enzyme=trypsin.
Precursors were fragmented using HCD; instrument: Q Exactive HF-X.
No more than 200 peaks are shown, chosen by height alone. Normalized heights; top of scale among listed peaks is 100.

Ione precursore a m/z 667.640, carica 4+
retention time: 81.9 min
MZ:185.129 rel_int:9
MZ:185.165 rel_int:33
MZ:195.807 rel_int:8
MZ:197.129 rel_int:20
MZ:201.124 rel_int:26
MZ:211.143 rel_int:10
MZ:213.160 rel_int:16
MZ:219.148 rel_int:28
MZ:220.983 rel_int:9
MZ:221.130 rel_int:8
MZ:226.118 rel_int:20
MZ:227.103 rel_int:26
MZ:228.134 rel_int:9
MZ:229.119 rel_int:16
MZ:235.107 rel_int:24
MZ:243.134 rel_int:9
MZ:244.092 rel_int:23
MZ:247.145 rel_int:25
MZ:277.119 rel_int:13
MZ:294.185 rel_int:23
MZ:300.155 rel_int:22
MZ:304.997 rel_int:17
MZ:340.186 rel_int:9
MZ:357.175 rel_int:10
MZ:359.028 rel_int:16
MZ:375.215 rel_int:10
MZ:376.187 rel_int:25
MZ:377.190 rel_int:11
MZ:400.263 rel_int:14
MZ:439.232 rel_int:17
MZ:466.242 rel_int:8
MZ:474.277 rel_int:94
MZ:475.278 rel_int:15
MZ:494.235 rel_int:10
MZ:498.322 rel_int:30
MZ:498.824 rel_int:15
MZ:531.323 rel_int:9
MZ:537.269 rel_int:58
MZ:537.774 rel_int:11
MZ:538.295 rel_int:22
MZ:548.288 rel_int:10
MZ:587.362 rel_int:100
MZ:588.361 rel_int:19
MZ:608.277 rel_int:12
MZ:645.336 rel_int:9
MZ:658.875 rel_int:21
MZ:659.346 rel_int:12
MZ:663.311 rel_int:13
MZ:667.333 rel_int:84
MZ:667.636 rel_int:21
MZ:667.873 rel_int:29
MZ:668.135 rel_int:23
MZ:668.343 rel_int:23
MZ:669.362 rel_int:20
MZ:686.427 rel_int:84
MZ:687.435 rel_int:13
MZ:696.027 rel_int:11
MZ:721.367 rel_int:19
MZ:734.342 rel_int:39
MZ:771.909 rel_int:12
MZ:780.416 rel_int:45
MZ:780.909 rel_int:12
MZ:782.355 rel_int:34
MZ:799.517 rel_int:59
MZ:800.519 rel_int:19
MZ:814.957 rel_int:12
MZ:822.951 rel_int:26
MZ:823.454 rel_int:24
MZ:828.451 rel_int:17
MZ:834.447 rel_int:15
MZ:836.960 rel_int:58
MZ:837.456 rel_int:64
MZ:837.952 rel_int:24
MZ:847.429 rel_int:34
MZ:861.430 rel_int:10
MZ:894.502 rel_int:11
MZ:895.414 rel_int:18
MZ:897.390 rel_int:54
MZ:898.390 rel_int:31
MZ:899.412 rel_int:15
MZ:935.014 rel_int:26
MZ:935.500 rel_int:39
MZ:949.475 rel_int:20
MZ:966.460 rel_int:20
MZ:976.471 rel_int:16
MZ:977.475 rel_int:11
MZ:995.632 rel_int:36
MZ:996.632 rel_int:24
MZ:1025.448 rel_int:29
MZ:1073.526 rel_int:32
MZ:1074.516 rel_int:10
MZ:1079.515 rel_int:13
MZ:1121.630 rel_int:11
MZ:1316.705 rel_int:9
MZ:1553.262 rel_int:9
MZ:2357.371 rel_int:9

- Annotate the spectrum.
  y4: 474.277
y5 +L: 587.362
y5(2+): 294.185
y6 +V: 686.427
y7 +L: 799.517
y7(2+): 400.263
y9 +PV: 995.632
y9(2+): 498.322
b2 +NE: 244.092
b3 +L: 357.175
b4 +H: 494.235
b5 +N: 608.277
b6 +L: 721.367
b7 +L: 834.447
b8 +D: 949.475
b14(2+): 780.416
b15(2+) +I: 836.960
b17(2+) +PV: 935.014
b15-NH3(2+): 828.451
a4: 466.242
p(4+): 667.636
int VL-CO: 185.165
int PV: 197.129
int LS: 201.124
int IP: 211.143
int VL: 213.160
int PQ: 226.118
int NL: 228.134
int LD: 229.119
int EL: 243.134
y4 isotope: 475.278
y9(2+) isotope: 498.824
y5 isotope: 588.361
y6 isotope: 687.435
y7 isotope: 800.519
b15(2+) isotope: 837.456
b15(2+) 2nd isotope: 837.952
y9 isotope: 996.632

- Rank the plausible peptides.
  NELHNLLDKPQLSGIPVLVLGNKR - 0.99

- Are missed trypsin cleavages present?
  1, located after K23.

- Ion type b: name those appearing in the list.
  b2, b3, b4, b5, b6, b7, b8, b14, b15 and b17.

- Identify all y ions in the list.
  y4, y5, y6, y7 and y9.

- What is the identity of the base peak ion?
  m/z 587.362, ion y5, the last 5 residues (LGNKR), charge 1+.